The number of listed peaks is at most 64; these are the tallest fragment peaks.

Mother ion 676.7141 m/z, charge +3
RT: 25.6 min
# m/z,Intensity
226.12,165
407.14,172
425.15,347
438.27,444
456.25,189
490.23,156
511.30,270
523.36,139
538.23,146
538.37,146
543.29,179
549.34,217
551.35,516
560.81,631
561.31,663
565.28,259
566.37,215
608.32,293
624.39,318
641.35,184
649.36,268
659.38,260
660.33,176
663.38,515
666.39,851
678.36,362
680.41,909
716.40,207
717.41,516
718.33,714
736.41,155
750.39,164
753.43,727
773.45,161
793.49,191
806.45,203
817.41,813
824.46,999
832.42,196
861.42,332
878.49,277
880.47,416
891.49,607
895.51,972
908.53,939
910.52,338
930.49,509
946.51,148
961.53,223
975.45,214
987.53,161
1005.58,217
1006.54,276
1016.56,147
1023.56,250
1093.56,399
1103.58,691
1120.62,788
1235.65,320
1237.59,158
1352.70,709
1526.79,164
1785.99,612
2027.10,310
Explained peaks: 226.12 is b2-NH3, 438.27 is int PIIN, 456.25 is int INID, 511.30 is y4, 549.34 is b5-NH3, 551.35 is int PIINI, 560.81 is y10 2+, 561.31 is y10 2+ isotope, 566.37 is b5, 624.39 is y5, 663.38 is b6-NH3, 666.39 is int PIINID, 680.41 is b6, 736.41 is y6-NH3, 753.43 is y6, 793.49 is b7, 806.45 is y7-H2O, 824.46 is y7, 878.49 is y8-NH3, 891.49 is b8-NH3, 895.51 is y8, 908.53 is b8, 1005.58 is b9, 1006.54 is y9-NH3, 1023.56 is y9, 1103.58 is y10-NH3, 1120.62 is y10, 1235.65 is y11, 1785.99 is y16
Assignment: NKPIINIDPQAAELNHLK
Match probability: 99%
Chemical formula: C90H150N26O27; Monoisotopic mass: 2027.1164 Da; Precursor mass error: +2.0 ppm; Bonds covered: 11 of 17; Source protein: Chromosome-associated kinesin KIF4 (Kif4, P33174); Position in protein: 339-356; Residues whose order the peaks leave open: N1-K2, P3-I5, N15-K18

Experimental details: This sample is of Mus musculus origin. Experimental condition: material: bone marrow myeloma cells; treatment: immunoprecipitation with anti-YBX1 antibody; extract: YBX1 immunoprecipitate, in-gel trypsin digest. Protease for the digest: trypsin. Spectra were acquired by CID fragmentation; the instrument was Q Exactive HF.